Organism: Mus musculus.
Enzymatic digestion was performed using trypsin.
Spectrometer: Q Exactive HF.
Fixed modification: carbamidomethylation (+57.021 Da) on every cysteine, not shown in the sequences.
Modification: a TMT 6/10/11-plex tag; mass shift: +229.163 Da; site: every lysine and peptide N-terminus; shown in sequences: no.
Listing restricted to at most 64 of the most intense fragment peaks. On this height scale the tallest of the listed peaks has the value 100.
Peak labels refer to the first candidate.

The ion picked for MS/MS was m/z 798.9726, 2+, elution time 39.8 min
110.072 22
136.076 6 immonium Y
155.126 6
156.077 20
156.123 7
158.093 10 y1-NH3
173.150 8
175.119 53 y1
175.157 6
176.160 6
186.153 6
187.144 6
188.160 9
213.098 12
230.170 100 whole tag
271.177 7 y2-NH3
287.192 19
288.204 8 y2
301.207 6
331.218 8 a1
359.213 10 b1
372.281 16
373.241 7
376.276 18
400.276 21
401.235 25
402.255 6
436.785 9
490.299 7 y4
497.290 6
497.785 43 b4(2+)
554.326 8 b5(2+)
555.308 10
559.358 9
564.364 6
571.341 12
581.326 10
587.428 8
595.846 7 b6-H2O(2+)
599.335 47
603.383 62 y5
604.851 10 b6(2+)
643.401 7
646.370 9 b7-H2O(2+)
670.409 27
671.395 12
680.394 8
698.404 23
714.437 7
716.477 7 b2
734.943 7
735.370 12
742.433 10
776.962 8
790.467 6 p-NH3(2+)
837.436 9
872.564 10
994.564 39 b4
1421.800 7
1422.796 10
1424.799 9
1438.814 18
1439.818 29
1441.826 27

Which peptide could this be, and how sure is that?
Q[Deamidated]KYDITTLR (confidence 99%)